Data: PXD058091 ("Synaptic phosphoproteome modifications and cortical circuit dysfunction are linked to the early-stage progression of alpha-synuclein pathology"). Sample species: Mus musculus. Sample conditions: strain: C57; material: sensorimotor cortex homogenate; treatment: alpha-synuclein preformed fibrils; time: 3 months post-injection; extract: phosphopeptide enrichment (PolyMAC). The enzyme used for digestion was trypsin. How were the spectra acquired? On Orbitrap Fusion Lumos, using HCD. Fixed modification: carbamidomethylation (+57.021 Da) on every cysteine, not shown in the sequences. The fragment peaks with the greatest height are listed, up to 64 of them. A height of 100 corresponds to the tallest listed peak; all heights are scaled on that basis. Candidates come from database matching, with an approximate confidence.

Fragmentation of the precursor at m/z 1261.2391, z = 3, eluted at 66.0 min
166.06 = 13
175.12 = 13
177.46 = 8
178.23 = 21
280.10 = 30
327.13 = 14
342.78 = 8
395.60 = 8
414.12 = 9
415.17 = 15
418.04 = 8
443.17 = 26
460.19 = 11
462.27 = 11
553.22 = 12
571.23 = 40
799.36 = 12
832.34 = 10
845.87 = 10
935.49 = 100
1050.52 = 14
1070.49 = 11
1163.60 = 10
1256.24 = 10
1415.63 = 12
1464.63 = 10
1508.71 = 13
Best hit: [Formyl]-HGGYQPSDEHKTDLNPDNLQGGDDLDPNYVLSSR
Match probability: 40%
Observed mass: 3780.695 Da
Fragment annotation:
175.12,y(1)
462.27,y(4)
935.49,y(8)
1050.52,y(9)
1163.60,y(10)
166.06,b(1)
280.10,b(3)
443.17,b(4)
571.23,b(5)
415.17,a(4)
327.13,internal-NPD